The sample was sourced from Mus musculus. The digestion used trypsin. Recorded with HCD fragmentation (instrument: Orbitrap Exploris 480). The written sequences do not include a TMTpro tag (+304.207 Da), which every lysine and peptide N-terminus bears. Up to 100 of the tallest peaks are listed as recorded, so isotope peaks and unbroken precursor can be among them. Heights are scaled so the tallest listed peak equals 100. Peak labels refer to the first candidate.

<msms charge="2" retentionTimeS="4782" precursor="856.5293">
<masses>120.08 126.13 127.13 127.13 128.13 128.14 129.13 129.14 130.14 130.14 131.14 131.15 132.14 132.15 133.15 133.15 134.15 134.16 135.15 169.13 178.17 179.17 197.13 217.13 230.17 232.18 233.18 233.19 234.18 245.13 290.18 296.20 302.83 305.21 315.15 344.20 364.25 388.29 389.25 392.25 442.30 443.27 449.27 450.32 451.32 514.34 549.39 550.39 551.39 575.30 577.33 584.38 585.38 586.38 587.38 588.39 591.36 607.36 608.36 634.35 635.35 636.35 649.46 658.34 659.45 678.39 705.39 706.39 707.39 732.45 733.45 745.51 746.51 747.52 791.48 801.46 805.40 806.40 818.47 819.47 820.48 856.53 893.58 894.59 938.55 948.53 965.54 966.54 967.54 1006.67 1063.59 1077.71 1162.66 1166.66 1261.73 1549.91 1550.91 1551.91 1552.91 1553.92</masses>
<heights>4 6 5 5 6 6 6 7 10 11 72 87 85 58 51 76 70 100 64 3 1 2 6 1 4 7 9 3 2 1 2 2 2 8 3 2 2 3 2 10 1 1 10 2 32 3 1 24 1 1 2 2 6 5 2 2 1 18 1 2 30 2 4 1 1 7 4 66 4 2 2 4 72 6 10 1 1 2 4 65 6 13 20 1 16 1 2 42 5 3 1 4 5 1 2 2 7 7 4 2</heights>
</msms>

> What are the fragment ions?
y1 = 451.32 | y2 = 550.39 | y3 = 649.46 | y4 = 746.51 | y5 = 893.58 | y6 = 1006.67 | y7 = 1077.71 | b1 = 392.25 | b2 = 449.27 | b3 = 635.35 | b4 = 706.39 | b5 = 819.47 | b6 = 966.54 | b7 = 1063.59 | b8 = 1162.66 | b9 = 1261.73 | b5-18 = 801.46 | b6-18 = 948.53 | a1 = 364.25 | a3 = 607.36 | a4 = 678.39 | a5 = 791.48 | a6 = 938.55 | precursor^2 = 856.53 | int(PV-28) = 169.13 | int(PV) = 197.13 | int(FP-28) = 217.13 | int(FP) = 245.13 | int(PVV) = 296.20 | int(GWA) = 315.15 | int(FPV) = 344.20 | int(FPVV) = 443.27 | immonium F = 120.08 | whole tag = 305.21 | reporter = 126.13 | reporter = 127.13 | reporter = 127.13 | reporter = 128.13 | reporter = 128.14 | reporter = 129.13 | reporter = 129.14 | reporter = 130.14 | reporter = 130.14 | reporter = 131.14 | reporter = 131.15 | reporter = 132.14 | reporter = 132.15 | reporter = 133.15 | reporter = 133.15 | reporter = 134.15 | reporter = 134.16 | reporter = 135.15 | y2 M+1 = 551.39 | a3 M+1 = 608.36 | b3 M+1 = 636.35 | b4 M+1 = 707.39 | y4 M+1 = 747.52 | b5 M+1 = 820.48 | y5 M+1 = 894.59 | b6 M+1 = 967.54

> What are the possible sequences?
SGWALFPVVK, probability 0.99